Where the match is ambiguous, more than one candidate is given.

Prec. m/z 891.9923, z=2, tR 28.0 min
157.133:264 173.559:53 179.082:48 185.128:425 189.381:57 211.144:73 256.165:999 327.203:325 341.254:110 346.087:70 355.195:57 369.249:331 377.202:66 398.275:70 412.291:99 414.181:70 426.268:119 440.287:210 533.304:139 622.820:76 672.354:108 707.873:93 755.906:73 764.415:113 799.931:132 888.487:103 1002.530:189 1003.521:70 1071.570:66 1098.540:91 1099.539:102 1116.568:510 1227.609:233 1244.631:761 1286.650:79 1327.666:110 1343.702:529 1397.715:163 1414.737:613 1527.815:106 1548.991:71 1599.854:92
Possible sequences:
  AIALAVQNNQNLRTEK: 0.99
Chemical formula: C75H131N25O25; Theoretical neutral mass: 1781.9748 Da; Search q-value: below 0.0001; From protein: Heavy metal efflux pump, CzcA family (Fjoh_4462, A5FBE9); Residues: 1075-1090; Measured neutral mass: 1781.970 Da; Stretches of unproven order: A1-I2, Q10-L12, T14-K16
Annotation: y3 = 377.202, y4 = 533.304, y7 = 888.487, y8 = 1002.530, y9 = 1116.568, y10 = 1244.631, y10 2+ = 622.820, y11 = 1343.702, y11 2+ = 672.354, y12 = 1414.737, y12 2+ = 707.873, y13 = 1527.815, y13 2+ = 764.415, y14 2+ = 799.931, b2 = 185.128, b3 = 256.165, b4 = 369.249, b5 = 440.287, y9-NH3 = 1099.539, y10-NH3 = 1227.609, y12-NH3 = 1397.715, y13-NH3 2+ = 755.906, a2 = 157.133, a4 = 341.254, a5 = 412.291

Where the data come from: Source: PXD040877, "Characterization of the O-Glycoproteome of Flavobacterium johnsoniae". Origin (species): Flavobacterium johnsoniae UW101. Proteolytic enzyme: trypsin. Acquisition was done on Orbitrap Fusion Lumos.